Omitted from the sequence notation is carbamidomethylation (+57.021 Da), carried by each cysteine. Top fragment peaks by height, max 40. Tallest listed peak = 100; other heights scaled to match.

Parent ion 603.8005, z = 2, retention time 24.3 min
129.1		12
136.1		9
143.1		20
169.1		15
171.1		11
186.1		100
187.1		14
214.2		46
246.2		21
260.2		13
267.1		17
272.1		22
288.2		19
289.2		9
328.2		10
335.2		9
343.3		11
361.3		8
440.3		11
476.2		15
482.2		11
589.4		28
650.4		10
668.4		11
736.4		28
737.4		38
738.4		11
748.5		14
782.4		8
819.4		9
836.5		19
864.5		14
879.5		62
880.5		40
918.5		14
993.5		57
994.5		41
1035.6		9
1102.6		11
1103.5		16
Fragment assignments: 335.2 -> y3+, 482.2 -> y4+, 668.4 -> y5+, 782.4 -> y6+, 879.5 -> y7+, 440.3 -> y7++, 993.5 -> y8+, 214.2 -> b2+, 328.2 -> b3+, 129.1 -> y1-H2O+, 650.4 -> y5-H2O+, 186.1 -> a2+, 880.5 -> y7+ 13C, 994.5 -> y8+ 13C
Sequence: NVNPNWFTSK
Reliability: 99%
Competing matches: none found
Monoisotopic mass: 1205.5829 Da; Intensity explained: 51%; Bonds covered: 6 of 9; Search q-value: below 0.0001; Species: Nitrosopumilus maritimus; Measured neutral mass: 1205.586 Da; Residues whose order the peaks leave open: N1-V2, T8-K10

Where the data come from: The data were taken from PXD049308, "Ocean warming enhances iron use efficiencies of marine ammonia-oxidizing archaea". Sample species: Nitrosopumilus maritimus SCM1. Sample details: strain: SCM1; material: whole cells; medium: trace metal clean medium with 1 mM ammonia. The peptides result from digestion with trypsin. These spectra were measured on Orbitrap Fusion. Low-resolution MS/MS; allow 0.5 m/z on fragment masses.